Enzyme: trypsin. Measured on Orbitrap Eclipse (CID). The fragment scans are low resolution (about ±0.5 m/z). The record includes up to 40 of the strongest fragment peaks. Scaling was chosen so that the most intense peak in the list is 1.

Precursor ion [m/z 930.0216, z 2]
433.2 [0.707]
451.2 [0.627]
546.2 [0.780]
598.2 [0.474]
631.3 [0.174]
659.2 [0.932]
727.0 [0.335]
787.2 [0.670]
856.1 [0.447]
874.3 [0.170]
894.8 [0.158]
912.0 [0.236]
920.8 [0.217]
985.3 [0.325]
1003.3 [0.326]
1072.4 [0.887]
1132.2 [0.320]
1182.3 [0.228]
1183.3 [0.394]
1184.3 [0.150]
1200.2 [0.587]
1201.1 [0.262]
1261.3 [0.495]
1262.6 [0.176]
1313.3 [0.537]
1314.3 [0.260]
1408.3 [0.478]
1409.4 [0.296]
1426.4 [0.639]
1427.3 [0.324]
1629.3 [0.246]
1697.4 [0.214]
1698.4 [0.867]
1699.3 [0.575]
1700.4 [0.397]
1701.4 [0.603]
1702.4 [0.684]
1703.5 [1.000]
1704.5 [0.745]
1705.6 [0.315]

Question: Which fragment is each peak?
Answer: 433.2 = b1 or y1-H2O | 451.2 = y1 | 546.2 = b2 | 598.2 = y2 | 631.3 = a3 | 659.2 = b3 | 727.0 = y3 | 787.2 = b4 | 856.1 = y4 | 874.3 = b5 | 920.8 = precursor-H2O++ | 985.3 = y5 | 1003.3 = b6 | 1072.4 = y6 | 1132.2 = b7 | 1182.3 = y7-H2O | 1200.2 = y7 | 1201.1 = y7 M+1 | 1261.3 = b8 | 1313.3 = y8 | 1314.3 = y8 M+1 | 1408.3 = b9 | 1409.4 = b9 M+1 | 1426.4 = y9 | 1427.3 = y9 M+1

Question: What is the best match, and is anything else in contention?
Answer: (+304.21)-QLIQSEEEFK(+304.21) - very high

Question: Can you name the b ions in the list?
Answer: b2, b3, b4, b5, b6, b7, b8 and b9.

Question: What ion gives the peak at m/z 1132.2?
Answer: m/z 1132.2 corresponds to b7, i.e. the first 7 residues (QLIQSEE), charge 1+.

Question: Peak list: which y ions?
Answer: y1, y2, y3, y4, y5, y6, y7, y8 and y9.

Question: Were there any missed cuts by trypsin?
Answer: Count: 0.